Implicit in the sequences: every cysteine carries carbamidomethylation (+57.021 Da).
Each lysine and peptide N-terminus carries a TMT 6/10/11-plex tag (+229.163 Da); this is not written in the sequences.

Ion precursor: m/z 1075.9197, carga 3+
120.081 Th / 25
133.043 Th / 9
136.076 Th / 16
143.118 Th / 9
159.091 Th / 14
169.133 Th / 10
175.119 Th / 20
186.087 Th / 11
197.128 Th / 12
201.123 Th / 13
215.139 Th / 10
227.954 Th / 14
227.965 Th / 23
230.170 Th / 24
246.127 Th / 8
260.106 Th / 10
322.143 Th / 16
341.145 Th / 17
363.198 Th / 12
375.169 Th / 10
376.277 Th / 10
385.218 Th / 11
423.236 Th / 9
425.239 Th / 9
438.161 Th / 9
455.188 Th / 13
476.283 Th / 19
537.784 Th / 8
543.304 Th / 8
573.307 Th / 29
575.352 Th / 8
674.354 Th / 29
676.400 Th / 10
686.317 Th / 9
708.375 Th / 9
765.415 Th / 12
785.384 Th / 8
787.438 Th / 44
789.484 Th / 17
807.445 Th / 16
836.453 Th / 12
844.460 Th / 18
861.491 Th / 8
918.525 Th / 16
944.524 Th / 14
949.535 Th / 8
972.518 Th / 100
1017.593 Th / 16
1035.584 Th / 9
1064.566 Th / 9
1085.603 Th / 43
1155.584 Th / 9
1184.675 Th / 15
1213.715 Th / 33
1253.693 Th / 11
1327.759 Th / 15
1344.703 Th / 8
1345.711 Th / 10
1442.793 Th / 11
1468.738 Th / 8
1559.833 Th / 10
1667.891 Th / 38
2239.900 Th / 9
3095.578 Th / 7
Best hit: LDDTLGQIVCITPQDNPVVELTVITSR, good
Modified residues: only the fixed ones; Molecular formula: C137[13C]4H238N35[15N]O47S; Monoisotopic mass: 3224.7165 Da; Mass error: +6.4 ppm; Intensity explained: 67%; Protein match: Protein 4.1 homolog (cora, Q9V8R9); Organism: Drosophila melanogaster; Precursor neutral mass: 3224.737 Da; Residues whose order the peaks leave open: L1-D3, I11-T12, P13-Q14, P17-V18, T25-S26
Explained peaks:
972.518 → b7
787.438 → b5
1085.603 → b8
1667.891 → y15
1213.715 → y11
573.307 → b3
674.354 → b4
230.170 → cleaved tag
175.119 → y1
476.283 → y4
844.460 → b6
789.484 → y7
341.145 → PQD internal
1017.593 → y9
918.525 → y8
1327.759 → y12
1184.675 → b9
944.524 → a7
455.188 → PQDN internal
201.123 → TV internal
197.128 → PV internal
363.198 → y3
186.087 → GQ internal
1442.793 → y13
676.400 → y6
169.133 → PV-CO internal
215.139 → TL internal
1345.711 → b10 isotope
260.106 → VC internal
375.169 → CIT internal
133.043 → imm C(cam)
425.239 → PVVE internal
1344.703 → b10
575.352 → y5

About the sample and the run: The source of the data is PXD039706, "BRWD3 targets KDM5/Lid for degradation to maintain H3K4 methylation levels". Material from Drosophila melanogaster was analysed. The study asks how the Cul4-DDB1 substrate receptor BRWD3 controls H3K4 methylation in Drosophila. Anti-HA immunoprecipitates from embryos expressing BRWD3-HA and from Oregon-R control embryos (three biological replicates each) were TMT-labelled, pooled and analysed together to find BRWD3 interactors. Conditions of this sample: material: embryos; time: 18-24 h after egg laying; extract: anti-HA immunoprecipitation; mixed conditions: BRWD3-HA IP and Oregon-R control IP, 3 replicates each. The peptides come from proteins digested with trypsin. For these measurements the instrument was Orbitrap Fusion and fragmentation was done by HCD.